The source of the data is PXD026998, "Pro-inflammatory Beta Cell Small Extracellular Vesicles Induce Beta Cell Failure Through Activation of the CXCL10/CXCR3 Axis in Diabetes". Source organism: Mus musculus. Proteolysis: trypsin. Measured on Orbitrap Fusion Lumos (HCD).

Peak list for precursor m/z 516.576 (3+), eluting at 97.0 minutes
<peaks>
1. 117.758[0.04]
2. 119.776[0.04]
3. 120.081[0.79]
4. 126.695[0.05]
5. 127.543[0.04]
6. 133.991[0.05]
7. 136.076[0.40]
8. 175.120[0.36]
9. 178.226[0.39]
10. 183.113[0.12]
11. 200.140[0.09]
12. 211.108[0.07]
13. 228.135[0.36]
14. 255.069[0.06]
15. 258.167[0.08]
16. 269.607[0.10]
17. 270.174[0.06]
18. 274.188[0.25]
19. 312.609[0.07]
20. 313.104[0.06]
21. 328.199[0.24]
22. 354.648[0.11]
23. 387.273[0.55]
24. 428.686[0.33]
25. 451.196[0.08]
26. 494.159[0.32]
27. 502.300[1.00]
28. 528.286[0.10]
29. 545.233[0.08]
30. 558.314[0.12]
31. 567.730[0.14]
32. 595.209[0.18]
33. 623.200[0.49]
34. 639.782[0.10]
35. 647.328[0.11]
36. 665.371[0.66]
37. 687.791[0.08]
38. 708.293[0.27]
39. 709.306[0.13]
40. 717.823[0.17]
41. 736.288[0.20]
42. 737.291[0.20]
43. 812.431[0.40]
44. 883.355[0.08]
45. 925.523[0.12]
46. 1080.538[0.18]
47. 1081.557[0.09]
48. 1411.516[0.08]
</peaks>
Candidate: INVNEIFYDLVR, carrying an iron(III) ion in place of three protons (+52.911 Da) at an undetermined site
ID confidence: strong
Close rivals: n/a
Neutral mass: 1546.706 Da
Marked peaks: 120.081: imm(F); 136.076: imm(Y); 175.120: y1; 200.140: a2; 211.108: b2-NH3; 228.135: b2; 274.188: y2; 387.273: y3; 502.300: y4; 545.233: y8-H2O^2+; 595.209: a5; 623.200: b5; 665.371: y5; 708.293: a6; 709.306: y11-NH3^2+; 717.823: y11^2+; 736.288: b6; 812.431: y6; 883.355: b7; 925.523: y7